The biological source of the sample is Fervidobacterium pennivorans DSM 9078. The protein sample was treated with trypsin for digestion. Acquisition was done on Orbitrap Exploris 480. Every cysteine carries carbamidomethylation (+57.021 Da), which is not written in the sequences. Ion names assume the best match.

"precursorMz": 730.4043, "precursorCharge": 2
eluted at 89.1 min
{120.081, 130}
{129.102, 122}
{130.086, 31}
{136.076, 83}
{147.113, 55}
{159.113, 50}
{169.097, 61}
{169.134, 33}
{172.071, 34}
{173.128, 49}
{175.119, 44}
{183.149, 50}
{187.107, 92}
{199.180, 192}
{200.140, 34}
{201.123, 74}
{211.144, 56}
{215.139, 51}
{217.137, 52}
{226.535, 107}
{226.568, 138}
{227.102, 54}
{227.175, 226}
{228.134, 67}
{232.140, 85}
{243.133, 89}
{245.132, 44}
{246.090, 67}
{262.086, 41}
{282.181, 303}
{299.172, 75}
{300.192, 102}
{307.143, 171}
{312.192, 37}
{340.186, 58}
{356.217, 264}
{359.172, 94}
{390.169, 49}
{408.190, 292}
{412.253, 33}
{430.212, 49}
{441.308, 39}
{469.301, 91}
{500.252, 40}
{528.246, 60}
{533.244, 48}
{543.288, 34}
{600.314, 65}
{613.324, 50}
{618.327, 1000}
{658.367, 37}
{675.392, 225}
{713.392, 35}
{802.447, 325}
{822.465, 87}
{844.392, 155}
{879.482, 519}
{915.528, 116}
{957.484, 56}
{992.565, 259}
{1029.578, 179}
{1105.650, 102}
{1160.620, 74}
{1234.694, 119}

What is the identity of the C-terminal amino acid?
Lysine [K].

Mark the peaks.
* 147.113 = y1
* 307.143 = y2
* 408.190 = y3
* 618.327 = y5
* 802.447 = y7
* 915.528 = y8
* 1029.578 = y9
* 1160.620 = y10
* 187.107 = b2
* 300.192 = b3
* 129.102 = y1-18
* 130.086 = y1-17
* 600.314 = y5-18
* 169.097 = b2-18
* 282.181 = b3-18
* 528.246 = b5-17
* 159.113 = a2
* 173.128 = internal SL-28
* 183.149 = internal IP-28
* 200.140 = internal NL-28
* 201.123 = internal SL
* 211.144 = internal IP
* 215.139 = internal IT
* 217.137 = internal LM-28
* 228.134 = internal NL
* 245.132 = internal LM
* 246.090 = internal MN
* 262.086 = internal TC
* 299.172 = internal NLA
* 312.192 = internal PIT
* 359.172 = internal LMN
* 412.253 = internal NLAI
* 430.212 = internal MNLA

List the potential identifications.
VSLMNLAIPITCK (99%)